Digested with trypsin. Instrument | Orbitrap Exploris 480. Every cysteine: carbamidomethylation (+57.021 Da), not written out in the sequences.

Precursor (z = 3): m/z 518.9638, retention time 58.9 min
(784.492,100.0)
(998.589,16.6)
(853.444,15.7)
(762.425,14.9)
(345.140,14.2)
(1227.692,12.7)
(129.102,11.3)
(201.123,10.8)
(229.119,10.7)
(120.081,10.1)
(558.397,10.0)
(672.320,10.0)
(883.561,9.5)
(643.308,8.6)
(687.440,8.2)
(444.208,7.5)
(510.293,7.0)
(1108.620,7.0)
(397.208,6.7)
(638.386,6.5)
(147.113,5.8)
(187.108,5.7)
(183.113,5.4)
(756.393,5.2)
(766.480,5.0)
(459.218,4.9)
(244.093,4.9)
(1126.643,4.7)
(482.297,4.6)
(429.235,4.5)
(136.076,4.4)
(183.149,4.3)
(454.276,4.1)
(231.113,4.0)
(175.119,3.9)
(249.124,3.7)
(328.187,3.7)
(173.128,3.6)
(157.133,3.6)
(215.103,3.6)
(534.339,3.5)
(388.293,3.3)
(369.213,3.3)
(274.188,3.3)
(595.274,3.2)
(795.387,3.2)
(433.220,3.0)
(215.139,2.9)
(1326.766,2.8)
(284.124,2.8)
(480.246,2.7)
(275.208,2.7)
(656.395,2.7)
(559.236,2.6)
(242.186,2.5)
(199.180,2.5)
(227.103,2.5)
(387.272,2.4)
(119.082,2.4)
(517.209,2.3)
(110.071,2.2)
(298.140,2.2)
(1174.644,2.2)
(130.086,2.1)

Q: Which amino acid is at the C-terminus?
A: Lysine, i.e. K.

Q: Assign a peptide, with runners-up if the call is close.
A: LDVTQDVPEGLLKK, 0.99

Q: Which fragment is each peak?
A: [(784.492, "y7"), (998.589, "y9"), (345.140, "TQD internal"), (1227.692, "y11"), (129.102, "y1-H2O"), (201.123, "a2"), (229.119, "b2"), (558.397, "y5"), (672.320, "b6"), (883.561, "y8"), (687.440, "y6"), (444.208, "DVTQ internal"), (510.293, "PEGLL internal"), (397.208, "PEGL internal"), (638.386, "PEGLLK internal"), (147.113, "y1"), (187.108, "DV-CO internal"), (766.480, "y7-H2O"), (244.093, "QD internal"), (1126.643, "y10"), (429.235, "b4"), (328.187, "b3"), (215.103, "DV internal"), (388.293, "y3"), (1326.766, "y12"), (284.124, "PEG internal"), (275.208, "y2"), (242.186, "LK internal"), (227.103, "PE internal"), (130.086, "y1-NH3")]

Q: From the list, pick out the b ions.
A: b2, b3, b4 and b6.

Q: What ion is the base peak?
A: For m/z 784.492, the assignment is y7: the last 7 residues (PEGLLKK), charge 1+.